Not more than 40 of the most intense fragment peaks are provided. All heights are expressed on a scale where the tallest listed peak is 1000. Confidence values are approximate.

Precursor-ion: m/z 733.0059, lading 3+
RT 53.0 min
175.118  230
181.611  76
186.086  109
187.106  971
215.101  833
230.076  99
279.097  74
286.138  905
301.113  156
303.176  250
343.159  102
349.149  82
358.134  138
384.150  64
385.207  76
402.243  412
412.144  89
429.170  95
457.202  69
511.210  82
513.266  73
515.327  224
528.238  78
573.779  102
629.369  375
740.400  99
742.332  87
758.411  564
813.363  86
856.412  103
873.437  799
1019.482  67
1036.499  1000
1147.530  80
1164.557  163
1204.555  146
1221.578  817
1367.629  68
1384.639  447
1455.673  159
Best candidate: DVAVGANDAYGQYDENLVQR (99%)
Formula: C93H141N27O35 | Calculated monoisotopic mass: 2196.0083 Da | Mass error: -5.7 ppm | Matched intensity: 93% | Bond coverage: 16 of 19 | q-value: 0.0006 | Observed mass: 2195.996 Da | Cleavage: one end was not made by the enzyme
Marked peaks: 1036.499 is y8; 187.106 is a2; 286.138 is b3; 215.101 is b2; 1221.578 is y10; 873.437 is y7; 758.411 is y6; 1384.639 is y11; 402.243 is y3; 629.369 is y5; 303.176 is y2; 175.118 is y1; 515.327 is y4; 1164.557 is y9; 1455.673 is y12; 301.113 is int AND; 1204.555 is y10-17; 358.134 is int GAND; 186.086 is int AN; 856.412 is y7-17; 573.779 is y9-18^2; 230.076 is int ND; 740.400 is y6-18; 742.332 is b8; 813.363 is b9; 349.149 is int YGQ; 1147.530 is y9-17; 385.207 is b4; 279.097 is int YD; 513.266 is b6; 1019.482 is y8-17

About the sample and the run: Protein digestion was performed with trypsin. Instrument and fragmentation method: Orbitrap Fusion Lumos, HCD.